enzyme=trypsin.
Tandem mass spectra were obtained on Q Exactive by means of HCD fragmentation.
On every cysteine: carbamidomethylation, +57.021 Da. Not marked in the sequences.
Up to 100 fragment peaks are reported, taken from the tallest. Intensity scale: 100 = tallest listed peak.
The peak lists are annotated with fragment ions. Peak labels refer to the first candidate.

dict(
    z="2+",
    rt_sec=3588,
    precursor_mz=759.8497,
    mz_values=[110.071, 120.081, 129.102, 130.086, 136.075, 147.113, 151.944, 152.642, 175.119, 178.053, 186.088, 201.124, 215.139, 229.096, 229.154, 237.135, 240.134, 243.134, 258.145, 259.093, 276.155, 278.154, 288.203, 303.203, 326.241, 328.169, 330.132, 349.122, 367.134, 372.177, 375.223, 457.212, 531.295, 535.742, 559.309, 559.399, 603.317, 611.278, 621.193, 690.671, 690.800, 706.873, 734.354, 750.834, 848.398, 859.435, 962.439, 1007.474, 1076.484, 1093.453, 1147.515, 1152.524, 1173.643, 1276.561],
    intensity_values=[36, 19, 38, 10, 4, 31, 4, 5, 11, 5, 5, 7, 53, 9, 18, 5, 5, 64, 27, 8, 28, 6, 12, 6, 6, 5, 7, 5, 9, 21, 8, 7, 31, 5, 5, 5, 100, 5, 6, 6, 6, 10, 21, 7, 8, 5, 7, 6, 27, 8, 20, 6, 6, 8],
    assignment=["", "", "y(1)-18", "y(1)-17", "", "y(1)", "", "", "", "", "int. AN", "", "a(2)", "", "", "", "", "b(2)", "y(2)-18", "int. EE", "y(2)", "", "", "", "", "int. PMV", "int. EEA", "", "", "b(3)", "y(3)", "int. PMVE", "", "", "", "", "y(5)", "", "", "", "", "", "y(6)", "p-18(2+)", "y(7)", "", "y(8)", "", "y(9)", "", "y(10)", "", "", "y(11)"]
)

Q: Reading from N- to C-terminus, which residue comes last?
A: Lysine [K].

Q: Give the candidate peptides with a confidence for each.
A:
1. LEEANNNMPMVEK (0.99)

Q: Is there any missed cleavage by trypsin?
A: Count: 0.

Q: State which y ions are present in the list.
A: y1, y2, y3, y5, y6, y7, y8, y9, y10 and y11.